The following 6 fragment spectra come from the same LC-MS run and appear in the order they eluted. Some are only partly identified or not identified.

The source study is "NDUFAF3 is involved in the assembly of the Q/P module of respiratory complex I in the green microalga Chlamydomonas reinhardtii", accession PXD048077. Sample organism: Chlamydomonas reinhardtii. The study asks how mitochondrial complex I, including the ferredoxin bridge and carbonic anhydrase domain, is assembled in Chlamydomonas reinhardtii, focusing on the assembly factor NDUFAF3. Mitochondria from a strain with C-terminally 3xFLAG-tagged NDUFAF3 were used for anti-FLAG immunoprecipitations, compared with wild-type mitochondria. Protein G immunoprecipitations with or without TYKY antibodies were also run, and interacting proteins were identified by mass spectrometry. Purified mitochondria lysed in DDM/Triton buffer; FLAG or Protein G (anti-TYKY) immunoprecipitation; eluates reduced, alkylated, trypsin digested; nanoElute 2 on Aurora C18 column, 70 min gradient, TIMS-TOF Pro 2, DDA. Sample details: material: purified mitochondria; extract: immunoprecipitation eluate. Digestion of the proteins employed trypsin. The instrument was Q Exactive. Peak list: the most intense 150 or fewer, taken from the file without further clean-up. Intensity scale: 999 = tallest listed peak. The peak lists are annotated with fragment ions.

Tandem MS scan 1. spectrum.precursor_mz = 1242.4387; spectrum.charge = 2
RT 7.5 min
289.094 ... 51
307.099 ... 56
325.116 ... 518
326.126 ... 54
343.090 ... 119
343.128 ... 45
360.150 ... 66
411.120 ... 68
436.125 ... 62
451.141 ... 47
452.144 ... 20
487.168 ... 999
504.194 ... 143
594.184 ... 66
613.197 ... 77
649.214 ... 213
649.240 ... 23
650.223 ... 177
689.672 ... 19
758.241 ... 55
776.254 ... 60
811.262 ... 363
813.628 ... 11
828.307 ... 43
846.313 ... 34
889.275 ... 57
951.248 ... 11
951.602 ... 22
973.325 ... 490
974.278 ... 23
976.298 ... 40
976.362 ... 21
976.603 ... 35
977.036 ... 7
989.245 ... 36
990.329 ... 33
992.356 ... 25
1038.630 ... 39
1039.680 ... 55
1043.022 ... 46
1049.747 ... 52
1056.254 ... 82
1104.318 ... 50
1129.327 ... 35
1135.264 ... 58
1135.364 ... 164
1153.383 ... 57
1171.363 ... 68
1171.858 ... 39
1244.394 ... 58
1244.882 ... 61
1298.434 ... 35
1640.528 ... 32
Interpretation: unidentified

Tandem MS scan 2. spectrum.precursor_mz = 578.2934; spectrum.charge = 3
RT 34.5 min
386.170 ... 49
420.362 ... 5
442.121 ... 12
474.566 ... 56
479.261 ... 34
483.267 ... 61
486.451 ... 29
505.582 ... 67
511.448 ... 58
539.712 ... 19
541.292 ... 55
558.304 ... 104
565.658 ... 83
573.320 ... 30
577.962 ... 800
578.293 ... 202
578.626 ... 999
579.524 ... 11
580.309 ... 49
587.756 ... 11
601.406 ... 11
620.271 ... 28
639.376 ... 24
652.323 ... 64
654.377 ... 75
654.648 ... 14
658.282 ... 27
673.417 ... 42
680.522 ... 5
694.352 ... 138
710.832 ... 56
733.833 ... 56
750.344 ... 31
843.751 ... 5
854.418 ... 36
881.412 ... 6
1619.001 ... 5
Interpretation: unknown

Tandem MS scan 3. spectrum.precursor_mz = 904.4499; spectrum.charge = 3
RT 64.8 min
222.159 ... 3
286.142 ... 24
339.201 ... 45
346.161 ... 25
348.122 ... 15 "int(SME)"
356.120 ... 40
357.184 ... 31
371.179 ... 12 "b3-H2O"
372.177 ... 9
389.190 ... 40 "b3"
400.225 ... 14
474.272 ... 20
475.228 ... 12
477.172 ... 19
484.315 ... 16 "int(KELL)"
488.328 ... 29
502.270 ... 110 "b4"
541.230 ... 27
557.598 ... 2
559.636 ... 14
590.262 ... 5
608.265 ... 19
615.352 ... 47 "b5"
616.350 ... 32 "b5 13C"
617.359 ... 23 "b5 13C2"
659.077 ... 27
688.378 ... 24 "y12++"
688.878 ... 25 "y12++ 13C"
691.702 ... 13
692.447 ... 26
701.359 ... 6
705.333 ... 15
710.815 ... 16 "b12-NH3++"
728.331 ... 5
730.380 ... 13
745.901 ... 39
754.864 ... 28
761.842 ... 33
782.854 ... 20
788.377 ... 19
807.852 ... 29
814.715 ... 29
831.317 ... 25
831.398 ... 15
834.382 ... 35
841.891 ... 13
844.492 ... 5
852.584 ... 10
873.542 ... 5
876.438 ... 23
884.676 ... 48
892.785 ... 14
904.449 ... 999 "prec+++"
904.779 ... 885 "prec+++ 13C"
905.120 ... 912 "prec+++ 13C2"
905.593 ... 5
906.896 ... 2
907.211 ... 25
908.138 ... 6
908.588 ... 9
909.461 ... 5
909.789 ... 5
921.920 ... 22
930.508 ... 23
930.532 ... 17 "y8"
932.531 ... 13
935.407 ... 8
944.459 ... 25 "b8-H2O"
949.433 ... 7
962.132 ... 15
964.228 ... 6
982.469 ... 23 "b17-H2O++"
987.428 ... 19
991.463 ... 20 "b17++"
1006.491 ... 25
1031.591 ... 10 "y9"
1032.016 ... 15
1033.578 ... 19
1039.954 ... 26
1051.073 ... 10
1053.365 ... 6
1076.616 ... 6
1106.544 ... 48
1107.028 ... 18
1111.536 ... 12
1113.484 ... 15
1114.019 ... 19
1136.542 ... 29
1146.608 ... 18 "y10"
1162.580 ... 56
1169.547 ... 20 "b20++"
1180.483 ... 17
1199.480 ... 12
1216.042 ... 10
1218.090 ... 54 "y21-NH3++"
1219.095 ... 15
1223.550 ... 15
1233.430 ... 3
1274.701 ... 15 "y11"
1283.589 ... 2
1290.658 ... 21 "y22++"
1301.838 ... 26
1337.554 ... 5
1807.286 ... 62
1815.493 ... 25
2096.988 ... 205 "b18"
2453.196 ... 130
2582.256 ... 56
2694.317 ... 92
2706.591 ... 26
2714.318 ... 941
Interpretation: MKELLSMEEMNTKDTSLDQLLNK [0.99]

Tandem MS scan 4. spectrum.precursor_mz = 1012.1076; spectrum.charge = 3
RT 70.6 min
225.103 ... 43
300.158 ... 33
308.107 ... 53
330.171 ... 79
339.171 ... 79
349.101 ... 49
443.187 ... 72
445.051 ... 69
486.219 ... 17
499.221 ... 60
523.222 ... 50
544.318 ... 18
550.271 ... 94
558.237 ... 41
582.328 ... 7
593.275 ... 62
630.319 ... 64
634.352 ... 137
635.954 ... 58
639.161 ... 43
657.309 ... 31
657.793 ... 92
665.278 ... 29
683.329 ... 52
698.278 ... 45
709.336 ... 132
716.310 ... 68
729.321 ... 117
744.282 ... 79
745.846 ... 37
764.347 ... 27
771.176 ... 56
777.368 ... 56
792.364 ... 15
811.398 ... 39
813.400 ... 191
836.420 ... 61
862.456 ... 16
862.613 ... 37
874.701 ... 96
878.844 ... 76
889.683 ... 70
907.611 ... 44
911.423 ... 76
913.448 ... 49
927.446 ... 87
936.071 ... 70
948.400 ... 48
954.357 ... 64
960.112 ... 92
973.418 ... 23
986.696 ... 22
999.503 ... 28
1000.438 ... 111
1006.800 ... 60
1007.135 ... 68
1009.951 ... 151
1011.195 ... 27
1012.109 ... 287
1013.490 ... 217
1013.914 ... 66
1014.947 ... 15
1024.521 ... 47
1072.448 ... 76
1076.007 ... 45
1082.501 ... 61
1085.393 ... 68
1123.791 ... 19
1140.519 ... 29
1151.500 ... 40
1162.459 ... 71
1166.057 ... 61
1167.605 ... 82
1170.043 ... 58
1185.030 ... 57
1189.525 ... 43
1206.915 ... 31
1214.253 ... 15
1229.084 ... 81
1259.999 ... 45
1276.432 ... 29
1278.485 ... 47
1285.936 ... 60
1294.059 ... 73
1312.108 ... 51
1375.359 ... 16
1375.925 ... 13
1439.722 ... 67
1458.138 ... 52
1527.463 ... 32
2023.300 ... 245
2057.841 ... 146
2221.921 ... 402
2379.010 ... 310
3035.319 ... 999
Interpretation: no confident match

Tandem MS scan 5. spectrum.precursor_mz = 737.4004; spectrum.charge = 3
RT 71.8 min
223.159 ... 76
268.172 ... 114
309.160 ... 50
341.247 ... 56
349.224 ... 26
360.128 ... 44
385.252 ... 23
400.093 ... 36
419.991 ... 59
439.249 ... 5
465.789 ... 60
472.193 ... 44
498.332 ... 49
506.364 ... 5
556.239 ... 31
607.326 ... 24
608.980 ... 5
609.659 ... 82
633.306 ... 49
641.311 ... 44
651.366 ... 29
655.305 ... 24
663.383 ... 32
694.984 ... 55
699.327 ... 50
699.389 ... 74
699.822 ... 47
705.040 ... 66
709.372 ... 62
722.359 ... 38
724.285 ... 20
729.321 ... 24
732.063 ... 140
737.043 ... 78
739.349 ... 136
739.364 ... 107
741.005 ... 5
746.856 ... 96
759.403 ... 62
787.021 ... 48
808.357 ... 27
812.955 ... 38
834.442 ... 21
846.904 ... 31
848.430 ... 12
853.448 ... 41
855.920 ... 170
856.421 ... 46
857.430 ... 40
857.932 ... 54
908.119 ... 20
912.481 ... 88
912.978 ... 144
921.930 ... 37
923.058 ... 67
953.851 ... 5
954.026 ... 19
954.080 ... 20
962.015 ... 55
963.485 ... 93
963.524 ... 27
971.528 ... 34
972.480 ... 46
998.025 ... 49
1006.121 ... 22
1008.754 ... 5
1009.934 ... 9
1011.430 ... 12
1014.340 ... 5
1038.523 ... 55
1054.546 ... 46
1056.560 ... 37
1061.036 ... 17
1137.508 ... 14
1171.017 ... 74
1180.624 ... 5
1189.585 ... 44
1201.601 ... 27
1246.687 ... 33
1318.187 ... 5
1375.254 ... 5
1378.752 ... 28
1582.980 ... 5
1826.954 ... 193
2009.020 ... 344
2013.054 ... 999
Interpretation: none found

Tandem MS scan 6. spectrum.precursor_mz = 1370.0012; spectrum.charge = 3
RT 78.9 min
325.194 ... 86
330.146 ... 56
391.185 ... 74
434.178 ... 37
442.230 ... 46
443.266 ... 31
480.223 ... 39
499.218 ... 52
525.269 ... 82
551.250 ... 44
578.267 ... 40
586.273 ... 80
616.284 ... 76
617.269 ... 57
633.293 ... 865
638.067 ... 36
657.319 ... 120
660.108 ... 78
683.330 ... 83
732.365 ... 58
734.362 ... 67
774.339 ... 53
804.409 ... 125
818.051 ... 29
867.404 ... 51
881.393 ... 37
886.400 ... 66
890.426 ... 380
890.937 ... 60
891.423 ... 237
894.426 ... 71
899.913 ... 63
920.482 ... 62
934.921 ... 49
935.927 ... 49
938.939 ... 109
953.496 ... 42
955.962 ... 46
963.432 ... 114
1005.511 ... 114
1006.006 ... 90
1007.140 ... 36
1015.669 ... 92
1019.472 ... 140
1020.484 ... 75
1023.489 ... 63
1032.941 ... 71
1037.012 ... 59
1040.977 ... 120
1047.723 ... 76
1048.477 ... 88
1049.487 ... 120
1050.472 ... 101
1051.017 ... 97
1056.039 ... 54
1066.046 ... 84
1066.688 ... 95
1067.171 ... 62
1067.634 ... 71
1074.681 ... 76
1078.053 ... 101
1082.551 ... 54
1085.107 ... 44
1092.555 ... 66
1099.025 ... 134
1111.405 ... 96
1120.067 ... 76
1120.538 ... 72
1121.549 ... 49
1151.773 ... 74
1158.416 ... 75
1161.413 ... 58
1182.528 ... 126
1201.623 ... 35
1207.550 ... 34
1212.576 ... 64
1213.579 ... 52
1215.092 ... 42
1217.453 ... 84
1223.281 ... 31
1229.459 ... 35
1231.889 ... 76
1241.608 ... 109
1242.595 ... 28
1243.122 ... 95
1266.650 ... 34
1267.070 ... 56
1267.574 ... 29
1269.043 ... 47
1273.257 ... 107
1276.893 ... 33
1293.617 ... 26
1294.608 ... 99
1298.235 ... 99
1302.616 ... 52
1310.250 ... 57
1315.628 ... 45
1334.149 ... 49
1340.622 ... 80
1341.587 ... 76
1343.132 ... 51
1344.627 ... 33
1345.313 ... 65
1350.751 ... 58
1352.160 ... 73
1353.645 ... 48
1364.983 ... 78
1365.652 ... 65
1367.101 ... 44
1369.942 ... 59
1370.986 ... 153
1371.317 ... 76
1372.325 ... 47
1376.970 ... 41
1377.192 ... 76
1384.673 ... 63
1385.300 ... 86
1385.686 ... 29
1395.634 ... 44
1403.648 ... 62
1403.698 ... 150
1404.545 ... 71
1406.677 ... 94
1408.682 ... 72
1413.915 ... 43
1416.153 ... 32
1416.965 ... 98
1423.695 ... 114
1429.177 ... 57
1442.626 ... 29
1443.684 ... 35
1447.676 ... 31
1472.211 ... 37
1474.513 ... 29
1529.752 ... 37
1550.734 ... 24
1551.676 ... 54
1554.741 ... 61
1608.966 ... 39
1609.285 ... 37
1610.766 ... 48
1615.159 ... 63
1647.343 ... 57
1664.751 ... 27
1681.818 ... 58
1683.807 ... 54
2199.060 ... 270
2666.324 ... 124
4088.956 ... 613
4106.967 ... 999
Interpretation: unknown